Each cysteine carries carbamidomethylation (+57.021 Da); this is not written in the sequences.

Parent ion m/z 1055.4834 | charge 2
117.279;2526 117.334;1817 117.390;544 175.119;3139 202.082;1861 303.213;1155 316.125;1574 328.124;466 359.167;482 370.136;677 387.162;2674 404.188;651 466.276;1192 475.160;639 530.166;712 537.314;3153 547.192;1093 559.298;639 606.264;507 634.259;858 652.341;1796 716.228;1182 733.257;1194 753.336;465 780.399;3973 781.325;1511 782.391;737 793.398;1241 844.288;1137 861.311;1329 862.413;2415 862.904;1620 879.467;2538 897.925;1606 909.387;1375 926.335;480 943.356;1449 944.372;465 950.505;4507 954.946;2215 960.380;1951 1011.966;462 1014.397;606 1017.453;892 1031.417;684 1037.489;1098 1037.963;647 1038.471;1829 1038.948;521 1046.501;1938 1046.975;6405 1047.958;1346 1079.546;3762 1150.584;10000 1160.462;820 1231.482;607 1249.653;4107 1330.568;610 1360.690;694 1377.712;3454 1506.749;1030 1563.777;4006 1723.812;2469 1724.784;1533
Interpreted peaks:
* 175.119 = y1
* 303.213 = y2
* 466.276 = y3
* 537.314 = y4
* 652.341 = y5
* 780.399 = y6
* 879.467 = y7
* 950.505 = y8
* 1079.546 = y9
* 1150.584 = y10
* 1249.653 = y11
* 1377.712 = y12
* 1506.749 = y13
* 1563.777 = y14
* 782.391 = y14^2
* 1723.812 = y15
* 862.413 = y15^2
* 897.925 = y16^2
* 954.946 = y17^2
* 1011.966 = y18^2
* 202.082 = b2
* 316.125 = b3
* 387.162 = b4
* 547.192 = b5
* 733.257 = b7
* 861.311 = b8
* 960.380 = b9
* 1031.417 = b10
* 1160.462 = b11
* 1330.568 = b13
* 1360.690 = y12-NH3
* 370.136 = b4-NH3
* 530.166 = b5-NH3
* 716.228 = b7-NH3
* 844.288 = b8-NH3
* 943.356 = b9-NH3
* 1014.397 = b10-NH3
* 359.167 = a4
* 1046.975 = prec-NH3^2
* 475.160 = CGEQ internal
Peptide call: SNNACGEQVAEAVQDAYKR, probability 0.99
Elemental formula: C85H136N28O33S | Theoretical neutral mass: 2108.9545 Da | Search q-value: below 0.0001 | Order not shown by the fragments: none

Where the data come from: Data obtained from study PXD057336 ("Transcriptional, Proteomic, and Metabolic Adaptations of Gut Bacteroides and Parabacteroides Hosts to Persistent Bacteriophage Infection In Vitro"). Proteins were cut into peptides with trypsin. Mass spectrometer Orbitrap Exploris 480, fragmentation HCD.